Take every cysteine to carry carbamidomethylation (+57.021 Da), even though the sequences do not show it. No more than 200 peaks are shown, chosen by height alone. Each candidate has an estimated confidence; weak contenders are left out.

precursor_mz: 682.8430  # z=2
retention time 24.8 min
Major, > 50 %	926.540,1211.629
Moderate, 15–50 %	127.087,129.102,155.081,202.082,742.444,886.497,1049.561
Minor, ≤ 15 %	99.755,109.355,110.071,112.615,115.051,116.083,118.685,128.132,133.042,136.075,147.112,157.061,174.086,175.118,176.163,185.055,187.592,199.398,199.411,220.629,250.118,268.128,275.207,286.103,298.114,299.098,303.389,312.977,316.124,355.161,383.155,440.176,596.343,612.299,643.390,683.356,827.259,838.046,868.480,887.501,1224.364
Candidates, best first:
  NSNYGSPGEALKK - 99%
Molecular formula: C58H93N17O21; Error: -1.3 ppm; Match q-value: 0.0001; Precursor neutral mass: 1363.671 Da; Order taken from the database: N1-S2, G5-S6, P7-L11
Marked peaks: [(147.112, "y1"), (275.207, "y2"), (742.444, "y7"), (886.497, "y9"), (1049.561, "y10"), (202.082, "b2"), (316.124, "b3"), (129.102, "y1-H2O"), (868.480, "y9-H2O"), (185.055, "b2-NH3"), (298.114, "b3-H2O"), (299.098, "b3-NH3"), (174.086, "a2"), (355.161, "internal PGEA"), (596.343, "internal PGEALK"), (136.075, "immonium Y"), (887.501, "y9+i")]

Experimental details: The sample was sourced from Schistosoma mansoni. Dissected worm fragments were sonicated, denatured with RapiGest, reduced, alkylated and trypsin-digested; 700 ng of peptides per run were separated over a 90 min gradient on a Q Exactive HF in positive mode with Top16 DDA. Experimental condition: material: esophageal fragment of adult worm; time: adult, 45 days after mouse infection. Proteolysis: trypsin. The instrument was Q Exactive HF.